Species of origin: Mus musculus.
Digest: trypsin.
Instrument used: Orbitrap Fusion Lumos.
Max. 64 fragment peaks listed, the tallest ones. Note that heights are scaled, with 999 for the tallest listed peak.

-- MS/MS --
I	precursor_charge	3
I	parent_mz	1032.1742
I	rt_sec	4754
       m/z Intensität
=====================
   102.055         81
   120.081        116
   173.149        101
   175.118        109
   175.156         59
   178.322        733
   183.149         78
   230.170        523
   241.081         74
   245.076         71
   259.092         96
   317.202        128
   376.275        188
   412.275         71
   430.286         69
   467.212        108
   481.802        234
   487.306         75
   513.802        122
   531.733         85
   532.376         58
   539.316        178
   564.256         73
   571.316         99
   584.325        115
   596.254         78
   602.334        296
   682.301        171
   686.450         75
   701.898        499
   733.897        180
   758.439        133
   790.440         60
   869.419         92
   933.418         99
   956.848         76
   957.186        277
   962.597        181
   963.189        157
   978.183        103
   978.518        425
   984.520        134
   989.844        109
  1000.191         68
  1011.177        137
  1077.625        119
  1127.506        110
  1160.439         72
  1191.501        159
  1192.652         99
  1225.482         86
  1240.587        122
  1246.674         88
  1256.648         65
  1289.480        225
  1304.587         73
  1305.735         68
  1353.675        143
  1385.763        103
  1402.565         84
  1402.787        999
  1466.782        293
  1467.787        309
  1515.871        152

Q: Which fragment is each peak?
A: 102.055 is immonium E; 175.118 is y1+; 230.170 is cleaved tag; 317.202 is b1+; 412.275 is b2-H2O+; 430.286 is b2+; 481.802 is y6-CH4SO++; 487.306 is b3+; 513.802 is y6++; 532.376 is y2+; 539.316 is y7-CH4SO++; 571.316 is y7++; 584.325 is b4-H2O+; 602.334 is b4+; 686.450 is y4-CH4SO+; 701.898 is y10-CH4SO++; 733.897 is y10++; 758.439 is y11-CH4SO++; 790.440 is y11++; 933.418 is b7-H3PO4+; 962.597 is y6-CH4SO+; 1077.625 is y7-CH4SO+; 1160.439 is b8+; 1191.501 is b9-H3PO4+; 1192.652 is y8-CH4SO+; 1225.482 is b9-CH4SO+; 1256.648 is y8+; 1289.480 is b9+; 1305.735 is y9-CH4SO+; 1402.565 is b10+; 1402.787 is y10-CH4SO+; 1466.782 is y10+; 1467.787 is y10+ 13C; 1515.871 is y11-CH4SO+

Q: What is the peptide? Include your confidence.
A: (tmt)-SLGDM(ox)S(ph)DEELLLPIDDYLAM(ox)K(tmt)R
Match confidence: 98%

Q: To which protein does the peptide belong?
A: Titin (Ttn, A2ASS6), residues 33875 to 33896.

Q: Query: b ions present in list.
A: b1, b2, b3, b4, b8, b9 and b10.

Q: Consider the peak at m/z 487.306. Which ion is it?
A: m/z 487.306 is b3+: the first 3 residues (SLG), charge 1+.